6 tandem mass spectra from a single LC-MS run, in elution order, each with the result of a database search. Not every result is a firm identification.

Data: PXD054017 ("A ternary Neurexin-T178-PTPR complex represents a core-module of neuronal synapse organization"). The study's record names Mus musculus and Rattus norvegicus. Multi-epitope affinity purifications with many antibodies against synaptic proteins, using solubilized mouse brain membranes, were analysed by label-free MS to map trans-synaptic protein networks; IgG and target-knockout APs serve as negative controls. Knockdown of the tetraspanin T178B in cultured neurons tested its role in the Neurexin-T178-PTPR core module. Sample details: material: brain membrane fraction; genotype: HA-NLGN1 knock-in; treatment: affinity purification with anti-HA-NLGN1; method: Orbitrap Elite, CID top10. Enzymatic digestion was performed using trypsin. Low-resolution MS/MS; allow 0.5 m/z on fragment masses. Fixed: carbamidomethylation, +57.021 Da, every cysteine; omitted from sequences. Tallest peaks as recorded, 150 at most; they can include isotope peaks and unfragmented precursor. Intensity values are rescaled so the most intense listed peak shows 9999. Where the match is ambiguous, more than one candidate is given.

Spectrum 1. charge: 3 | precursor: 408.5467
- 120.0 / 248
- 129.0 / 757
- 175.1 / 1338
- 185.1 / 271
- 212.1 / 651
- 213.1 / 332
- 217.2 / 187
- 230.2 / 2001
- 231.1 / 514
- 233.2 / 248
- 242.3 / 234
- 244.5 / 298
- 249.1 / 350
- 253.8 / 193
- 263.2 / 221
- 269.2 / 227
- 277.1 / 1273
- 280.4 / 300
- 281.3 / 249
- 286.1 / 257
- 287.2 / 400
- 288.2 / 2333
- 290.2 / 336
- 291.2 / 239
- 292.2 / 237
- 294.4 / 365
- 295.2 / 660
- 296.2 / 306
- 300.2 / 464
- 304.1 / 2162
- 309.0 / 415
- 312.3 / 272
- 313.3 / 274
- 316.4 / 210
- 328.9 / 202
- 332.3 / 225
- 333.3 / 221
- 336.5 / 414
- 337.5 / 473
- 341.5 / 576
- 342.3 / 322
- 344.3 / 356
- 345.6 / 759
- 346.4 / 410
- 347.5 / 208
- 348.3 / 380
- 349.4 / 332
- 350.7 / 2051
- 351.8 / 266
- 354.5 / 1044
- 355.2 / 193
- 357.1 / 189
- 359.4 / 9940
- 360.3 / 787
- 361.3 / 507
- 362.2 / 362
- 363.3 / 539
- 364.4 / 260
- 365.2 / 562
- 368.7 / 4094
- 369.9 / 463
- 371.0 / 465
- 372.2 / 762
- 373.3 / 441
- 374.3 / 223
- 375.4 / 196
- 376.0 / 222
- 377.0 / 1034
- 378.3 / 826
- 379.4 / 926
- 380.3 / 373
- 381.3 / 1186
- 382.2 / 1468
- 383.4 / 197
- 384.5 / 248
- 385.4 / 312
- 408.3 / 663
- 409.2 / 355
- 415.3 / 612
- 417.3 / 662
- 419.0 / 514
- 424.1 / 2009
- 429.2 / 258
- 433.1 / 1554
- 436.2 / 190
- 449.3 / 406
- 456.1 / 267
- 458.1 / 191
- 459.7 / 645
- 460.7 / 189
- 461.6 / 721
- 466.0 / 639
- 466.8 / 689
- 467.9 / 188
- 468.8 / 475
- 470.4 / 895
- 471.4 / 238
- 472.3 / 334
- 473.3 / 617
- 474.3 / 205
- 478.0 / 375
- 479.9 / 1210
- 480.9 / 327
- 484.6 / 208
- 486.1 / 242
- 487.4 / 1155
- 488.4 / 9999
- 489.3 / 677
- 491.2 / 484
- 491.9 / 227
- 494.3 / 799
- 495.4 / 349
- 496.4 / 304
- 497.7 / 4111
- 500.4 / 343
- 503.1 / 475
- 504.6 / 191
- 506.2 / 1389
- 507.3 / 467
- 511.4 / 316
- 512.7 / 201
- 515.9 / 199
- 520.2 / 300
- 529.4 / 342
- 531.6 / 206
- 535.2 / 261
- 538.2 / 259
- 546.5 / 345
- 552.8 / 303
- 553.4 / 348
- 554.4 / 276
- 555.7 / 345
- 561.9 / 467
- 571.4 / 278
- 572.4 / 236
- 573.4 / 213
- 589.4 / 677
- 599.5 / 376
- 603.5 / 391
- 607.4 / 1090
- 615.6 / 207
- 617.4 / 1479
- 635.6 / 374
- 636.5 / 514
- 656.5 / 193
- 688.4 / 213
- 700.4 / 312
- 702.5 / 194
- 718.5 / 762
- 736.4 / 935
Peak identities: 175.1 y1+; 288.2 y2+; 488.4 y4+; 617.4 y5+; 497.7 y8++; 230.2 b2+; 506.2 b4+; 607.4 b5+; 304.1 b5++; 736.4 b6+; 368.7 b6++; 433.1 b7++; 350.7 y6-H2O++; 359.4 y3+ or y6++; 424.1 y7++ or b7-H2O++; 489.3 y4+ M+1; 507.3 b4+ M+1
Best candidate: TKFETEQ(deam)ALR 0.98
Explained intensity: 46%; Measured neutral mass: 1222.618 Da

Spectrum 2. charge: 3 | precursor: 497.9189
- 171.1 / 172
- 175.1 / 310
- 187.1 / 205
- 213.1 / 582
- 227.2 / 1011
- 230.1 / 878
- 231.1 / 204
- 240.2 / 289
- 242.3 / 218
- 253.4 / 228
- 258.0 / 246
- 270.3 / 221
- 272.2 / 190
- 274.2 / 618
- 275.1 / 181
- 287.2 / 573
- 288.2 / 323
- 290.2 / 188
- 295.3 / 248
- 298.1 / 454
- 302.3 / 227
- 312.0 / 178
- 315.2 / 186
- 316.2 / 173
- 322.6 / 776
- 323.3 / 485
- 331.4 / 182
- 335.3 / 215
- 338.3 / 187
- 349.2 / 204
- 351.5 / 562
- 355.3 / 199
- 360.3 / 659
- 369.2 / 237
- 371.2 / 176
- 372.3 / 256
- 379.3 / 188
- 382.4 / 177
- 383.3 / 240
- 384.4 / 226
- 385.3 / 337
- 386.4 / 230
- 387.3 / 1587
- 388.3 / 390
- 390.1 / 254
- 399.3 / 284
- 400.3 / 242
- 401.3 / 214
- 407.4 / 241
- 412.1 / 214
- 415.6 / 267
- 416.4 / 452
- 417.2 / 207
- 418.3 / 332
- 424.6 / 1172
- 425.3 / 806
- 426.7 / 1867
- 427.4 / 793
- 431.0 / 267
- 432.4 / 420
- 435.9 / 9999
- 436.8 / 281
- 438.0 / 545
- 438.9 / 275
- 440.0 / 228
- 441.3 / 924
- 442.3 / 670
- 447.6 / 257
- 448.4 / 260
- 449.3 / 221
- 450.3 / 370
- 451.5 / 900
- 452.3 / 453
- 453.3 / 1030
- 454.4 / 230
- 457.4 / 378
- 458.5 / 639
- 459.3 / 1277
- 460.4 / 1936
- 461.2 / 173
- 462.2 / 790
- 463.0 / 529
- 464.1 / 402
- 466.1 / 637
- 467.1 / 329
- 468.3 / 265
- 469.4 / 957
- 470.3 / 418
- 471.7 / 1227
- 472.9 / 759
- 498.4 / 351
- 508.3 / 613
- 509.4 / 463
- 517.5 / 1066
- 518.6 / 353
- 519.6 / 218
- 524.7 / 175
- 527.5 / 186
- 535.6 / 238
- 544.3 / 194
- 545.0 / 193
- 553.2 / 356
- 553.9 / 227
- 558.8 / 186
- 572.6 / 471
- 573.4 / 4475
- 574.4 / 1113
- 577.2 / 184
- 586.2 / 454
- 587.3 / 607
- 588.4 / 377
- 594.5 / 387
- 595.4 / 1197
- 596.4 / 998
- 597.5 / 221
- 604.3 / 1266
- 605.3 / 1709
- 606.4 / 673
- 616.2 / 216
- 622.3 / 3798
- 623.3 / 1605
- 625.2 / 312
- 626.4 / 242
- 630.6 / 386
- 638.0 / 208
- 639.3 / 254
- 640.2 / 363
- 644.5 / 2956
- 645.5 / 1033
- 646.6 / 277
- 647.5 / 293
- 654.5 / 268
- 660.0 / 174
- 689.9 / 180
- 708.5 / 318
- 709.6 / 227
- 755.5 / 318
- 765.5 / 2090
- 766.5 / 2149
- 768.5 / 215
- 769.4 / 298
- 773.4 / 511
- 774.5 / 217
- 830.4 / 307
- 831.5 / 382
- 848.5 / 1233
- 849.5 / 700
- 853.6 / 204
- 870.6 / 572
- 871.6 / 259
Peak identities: 175.1 y1+; 274.2 y2+; 458.5 y4+; 573.4 y5+; 644.5 y6+; 870.6 y8+; 435.9 y8++; 517.5 y9++; 230.1 b2+; 459.3 b4+; 622.3 b5+; 848.5 b7+; 460.4 b8++; 604.3 b5-H2O+; 605.3 b5-NH3+; 451.5 b8-H2O++; 387.3 y3+ or y7++; 441.3 b4-H2O+ or y4-NH3+; 574.4 y5+ M+1; 606.4 b5-NH3+ M+1; 623.3 b5+ M+1; 645.5 y6+ M+1; 849.5 b7+ M+1; 871.6 y8+ M+1
Best candidate: QTTQYPEAN(deam)ALVR 0.99
Explained intensity: 45%; Measured neutral mass: 1490.735 Da

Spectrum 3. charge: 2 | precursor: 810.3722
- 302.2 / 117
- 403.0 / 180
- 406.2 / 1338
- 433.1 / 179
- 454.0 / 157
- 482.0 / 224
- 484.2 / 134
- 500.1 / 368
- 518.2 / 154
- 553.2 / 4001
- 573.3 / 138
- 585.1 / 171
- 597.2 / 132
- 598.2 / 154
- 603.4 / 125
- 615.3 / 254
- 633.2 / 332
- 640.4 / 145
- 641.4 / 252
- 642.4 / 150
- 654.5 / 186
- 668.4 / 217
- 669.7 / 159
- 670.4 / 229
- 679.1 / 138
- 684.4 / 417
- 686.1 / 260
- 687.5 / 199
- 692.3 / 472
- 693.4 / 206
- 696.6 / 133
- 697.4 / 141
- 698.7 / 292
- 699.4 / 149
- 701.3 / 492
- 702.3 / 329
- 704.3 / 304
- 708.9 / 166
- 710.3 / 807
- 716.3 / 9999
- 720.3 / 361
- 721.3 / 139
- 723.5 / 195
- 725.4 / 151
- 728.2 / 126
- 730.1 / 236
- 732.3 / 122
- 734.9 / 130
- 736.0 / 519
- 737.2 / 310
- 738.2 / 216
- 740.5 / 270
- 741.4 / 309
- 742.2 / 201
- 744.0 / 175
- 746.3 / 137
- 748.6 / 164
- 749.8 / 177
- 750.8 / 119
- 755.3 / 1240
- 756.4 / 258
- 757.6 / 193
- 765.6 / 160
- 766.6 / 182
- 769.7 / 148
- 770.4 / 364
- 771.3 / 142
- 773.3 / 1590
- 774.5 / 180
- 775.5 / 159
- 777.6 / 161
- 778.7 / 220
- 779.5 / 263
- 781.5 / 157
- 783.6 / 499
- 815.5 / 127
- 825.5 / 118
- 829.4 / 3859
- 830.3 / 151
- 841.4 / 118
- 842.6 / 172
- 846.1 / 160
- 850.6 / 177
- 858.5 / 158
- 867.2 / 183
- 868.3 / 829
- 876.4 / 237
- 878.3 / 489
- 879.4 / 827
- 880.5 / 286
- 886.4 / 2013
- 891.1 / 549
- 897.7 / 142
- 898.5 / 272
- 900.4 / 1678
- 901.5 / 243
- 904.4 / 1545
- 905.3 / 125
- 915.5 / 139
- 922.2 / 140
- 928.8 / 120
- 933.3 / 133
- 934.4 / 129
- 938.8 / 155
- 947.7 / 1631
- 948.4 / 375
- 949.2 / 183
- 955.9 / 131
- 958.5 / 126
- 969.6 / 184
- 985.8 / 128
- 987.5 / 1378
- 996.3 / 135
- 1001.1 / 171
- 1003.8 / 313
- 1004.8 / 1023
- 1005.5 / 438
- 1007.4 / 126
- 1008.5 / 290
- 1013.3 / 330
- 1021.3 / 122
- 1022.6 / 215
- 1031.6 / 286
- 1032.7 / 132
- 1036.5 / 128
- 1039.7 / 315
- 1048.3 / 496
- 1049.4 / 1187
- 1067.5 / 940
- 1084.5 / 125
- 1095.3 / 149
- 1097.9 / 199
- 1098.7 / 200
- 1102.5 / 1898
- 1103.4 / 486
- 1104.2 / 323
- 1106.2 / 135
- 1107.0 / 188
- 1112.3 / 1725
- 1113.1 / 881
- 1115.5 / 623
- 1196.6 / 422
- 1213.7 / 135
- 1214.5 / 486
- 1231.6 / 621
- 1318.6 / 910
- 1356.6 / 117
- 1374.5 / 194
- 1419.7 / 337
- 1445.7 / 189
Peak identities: 406.2 y3+; 553.2 y4+; 716.3 y5+; 829.4 y6+; 900.4 y7+; 987.5 y8+; 1102.5 y9+; 1231.6 y10+; 1318.6 y11+; 1419.7 y12+; 710.3 y12++; 633.2 b6+; 720.3 b7+; 904.4 b9+; 1067.5 b10+; 500.1 b5-H2O+; 615.3 b6-H2O+; 773.3 b8-H2O+; 886.4 b9-H2O+; 1049.4 b10-H2O+; 1196.6 b11-H2O+; 692.3 a7+; 876.4 a9+; 721.3 b7+ M+1; 774.5 b8-H2O+ M+1; 830.3 y6+ M+1; 901.5 y7+ M+1; 905.3 b9+ M+1; 1103.4 y9+ M+1
Best candidate: SLTSEN(deam)SAIYFCAR 0.99
Explained intensity: 54%; Measured neutral mass: 1618.730 Da

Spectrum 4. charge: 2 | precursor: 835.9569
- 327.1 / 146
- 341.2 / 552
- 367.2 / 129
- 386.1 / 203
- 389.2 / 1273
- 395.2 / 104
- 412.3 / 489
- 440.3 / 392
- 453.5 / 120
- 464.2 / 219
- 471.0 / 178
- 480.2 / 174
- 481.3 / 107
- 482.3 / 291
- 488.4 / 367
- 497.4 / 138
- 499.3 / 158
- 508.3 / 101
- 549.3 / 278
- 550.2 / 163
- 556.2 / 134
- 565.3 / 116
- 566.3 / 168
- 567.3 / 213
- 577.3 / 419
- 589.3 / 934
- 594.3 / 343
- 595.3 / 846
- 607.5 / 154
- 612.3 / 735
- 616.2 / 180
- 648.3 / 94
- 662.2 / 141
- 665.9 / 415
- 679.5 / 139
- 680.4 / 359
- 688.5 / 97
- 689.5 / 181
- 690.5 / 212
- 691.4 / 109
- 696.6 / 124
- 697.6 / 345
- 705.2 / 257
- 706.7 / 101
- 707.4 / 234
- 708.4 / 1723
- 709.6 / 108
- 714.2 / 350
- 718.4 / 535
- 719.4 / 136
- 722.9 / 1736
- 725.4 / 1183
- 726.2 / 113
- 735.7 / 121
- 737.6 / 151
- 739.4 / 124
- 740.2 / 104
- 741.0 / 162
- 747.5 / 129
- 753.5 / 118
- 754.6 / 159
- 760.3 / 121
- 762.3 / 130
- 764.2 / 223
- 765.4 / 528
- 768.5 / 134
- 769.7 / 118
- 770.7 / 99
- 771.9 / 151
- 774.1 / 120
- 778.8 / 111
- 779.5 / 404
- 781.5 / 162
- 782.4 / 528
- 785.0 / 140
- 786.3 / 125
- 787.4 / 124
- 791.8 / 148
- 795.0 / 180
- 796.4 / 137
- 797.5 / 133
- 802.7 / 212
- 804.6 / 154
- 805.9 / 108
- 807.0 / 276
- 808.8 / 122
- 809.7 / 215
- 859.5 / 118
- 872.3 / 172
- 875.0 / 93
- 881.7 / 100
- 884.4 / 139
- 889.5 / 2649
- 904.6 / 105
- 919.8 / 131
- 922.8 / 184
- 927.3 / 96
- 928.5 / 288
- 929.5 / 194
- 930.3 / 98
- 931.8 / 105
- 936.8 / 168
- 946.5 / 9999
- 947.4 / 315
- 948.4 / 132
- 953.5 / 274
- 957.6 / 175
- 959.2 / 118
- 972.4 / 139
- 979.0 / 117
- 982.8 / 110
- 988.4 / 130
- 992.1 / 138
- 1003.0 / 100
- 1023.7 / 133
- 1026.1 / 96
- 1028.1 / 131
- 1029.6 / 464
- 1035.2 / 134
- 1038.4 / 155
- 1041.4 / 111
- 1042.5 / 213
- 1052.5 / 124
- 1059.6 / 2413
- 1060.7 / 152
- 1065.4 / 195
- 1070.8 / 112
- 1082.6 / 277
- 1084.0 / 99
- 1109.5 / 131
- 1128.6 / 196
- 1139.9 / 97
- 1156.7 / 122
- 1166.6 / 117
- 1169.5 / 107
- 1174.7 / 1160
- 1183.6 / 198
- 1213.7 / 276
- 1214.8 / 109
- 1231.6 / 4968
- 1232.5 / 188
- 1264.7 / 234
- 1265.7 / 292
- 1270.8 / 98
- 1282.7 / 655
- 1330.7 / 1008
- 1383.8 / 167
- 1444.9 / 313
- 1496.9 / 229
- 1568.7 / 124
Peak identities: none made
Best candidate: no reliable match
Measured neutral mass: 1669.899 Da

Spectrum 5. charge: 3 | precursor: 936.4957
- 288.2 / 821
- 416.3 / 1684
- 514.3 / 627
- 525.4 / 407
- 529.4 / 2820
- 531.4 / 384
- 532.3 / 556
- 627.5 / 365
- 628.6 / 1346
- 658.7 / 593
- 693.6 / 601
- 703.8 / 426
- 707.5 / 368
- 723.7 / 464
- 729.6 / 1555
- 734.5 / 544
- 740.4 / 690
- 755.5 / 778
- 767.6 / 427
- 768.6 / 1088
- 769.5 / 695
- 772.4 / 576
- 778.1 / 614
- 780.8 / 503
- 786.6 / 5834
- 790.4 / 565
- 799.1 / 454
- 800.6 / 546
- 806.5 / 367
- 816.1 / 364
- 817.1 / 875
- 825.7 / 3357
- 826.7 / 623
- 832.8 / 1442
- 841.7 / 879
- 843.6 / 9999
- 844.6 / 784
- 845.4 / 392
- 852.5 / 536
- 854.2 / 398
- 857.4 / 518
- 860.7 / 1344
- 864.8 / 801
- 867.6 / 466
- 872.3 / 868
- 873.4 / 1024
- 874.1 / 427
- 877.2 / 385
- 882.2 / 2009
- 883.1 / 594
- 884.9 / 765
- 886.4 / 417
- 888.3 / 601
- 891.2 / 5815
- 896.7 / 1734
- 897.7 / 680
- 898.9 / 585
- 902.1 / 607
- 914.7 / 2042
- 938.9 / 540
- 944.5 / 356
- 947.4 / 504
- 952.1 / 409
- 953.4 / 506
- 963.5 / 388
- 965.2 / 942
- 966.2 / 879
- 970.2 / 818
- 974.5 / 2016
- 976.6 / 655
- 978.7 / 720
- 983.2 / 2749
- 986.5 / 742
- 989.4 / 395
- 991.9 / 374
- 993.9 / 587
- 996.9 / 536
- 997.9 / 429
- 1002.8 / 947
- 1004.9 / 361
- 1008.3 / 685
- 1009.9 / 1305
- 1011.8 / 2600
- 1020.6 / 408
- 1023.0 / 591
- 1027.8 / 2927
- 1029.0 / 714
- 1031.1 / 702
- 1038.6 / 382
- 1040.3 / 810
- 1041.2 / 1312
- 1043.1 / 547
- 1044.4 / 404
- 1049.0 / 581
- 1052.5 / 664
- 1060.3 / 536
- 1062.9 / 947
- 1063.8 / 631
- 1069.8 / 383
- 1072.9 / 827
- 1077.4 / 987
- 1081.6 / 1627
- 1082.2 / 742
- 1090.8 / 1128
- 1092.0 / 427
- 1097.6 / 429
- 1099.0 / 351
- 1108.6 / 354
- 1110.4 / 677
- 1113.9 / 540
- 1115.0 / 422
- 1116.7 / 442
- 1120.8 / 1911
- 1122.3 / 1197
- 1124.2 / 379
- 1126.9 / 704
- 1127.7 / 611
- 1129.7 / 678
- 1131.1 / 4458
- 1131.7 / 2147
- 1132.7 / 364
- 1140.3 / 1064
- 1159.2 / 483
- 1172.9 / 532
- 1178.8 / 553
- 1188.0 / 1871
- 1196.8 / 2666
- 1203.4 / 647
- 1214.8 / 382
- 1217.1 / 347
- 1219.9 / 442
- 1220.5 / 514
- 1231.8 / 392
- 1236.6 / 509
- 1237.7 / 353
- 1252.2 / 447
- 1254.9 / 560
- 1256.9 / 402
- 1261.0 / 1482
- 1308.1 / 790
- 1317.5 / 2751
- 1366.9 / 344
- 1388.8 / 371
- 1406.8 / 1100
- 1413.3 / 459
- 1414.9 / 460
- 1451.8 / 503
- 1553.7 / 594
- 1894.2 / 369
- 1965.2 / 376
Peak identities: none made
Best candidate: none found
Measured neutral mass: 2806.465 Da

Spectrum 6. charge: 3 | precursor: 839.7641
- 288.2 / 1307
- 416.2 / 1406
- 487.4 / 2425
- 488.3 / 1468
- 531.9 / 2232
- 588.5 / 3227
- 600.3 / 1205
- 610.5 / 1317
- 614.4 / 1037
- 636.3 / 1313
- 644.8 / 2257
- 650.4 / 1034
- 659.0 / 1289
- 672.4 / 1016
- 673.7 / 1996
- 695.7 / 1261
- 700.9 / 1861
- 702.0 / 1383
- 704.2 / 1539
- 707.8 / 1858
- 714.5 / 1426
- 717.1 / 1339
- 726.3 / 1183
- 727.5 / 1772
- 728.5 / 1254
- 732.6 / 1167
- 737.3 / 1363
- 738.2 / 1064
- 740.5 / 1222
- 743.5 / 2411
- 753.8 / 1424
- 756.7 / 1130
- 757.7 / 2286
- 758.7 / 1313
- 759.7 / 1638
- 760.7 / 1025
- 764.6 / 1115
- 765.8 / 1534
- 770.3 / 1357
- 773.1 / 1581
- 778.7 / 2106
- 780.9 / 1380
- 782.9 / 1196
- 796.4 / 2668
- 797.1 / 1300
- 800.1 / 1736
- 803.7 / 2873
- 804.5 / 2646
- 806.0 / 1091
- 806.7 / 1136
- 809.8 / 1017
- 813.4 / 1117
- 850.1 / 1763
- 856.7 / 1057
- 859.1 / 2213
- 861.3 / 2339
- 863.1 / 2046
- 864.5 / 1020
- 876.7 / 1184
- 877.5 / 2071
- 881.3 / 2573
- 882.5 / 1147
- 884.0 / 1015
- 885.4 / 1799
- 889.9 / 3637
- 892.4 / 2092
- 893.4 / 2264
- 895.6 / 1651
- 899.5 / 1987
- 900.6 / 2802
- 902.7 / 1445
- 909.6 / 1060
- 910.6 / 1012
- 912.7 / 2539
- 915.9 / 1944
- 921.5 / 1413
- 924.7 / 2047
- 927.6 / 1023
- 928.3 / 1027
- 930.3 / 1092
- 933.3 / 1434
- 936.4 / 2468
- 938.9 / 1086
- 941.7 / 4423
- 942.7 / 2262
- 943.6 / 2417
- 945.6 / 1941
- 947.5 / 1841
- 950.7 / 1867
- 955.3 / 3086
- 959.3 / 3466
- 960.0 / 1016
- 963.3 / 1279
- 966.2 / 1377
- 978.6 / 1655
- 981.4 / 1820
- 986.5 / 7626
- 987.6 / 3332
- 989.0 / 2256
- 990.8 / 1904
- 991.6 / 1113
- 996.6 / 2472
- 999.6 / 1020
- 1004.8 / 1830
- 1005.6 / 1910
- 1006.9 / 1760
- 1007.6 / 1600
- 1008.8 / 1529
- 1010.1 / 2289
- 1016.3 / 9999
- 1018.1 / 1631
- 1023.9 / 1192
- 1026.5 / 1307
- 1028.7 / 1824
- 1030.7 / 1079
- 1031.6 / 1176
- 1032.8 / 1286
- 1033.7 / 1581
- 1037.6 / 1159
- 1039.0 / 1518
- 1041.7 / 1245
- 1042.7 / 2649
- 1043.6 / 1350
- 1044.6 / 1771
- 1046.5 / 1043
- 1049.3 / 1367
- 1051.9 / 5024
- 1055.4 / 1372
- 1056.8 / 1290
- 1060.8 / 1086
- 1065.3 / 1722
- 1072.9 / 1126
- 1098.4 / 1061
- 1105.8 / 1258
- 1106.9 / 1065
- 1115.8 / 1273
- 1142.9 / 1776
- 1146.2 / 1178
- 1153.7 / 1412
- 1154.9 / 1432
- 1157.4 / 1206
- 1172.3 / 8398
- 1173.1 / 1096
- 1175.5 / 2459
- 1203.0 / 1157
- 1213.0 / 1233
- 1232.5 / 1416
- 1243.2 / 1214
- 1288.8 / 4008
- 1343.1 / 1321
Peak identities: 288.2 y2+; 416.2 y3+; 487.4 y4+; 600.3 y5+; 986.5 y8+; 941.7 y17++; 1041.7 y19++; 1105.8 y20++; 636.3 b5+; 1175.5 b10+; 588.5 b10++; 1288.8 b11+; 895.6 b16++; 959.3 b17++; 1016.3 b18++; 1051.9 b19++; 877.5 y16++ or b7+; 1172.3 b21++ or y10+; 987.6 y8+ M+1
Best candidate: CM(ox)QLSQIQGLIGSVEEQLAQLR 0.90
Explained intensity: 24%; Measured neutral mass: 2516.270 Da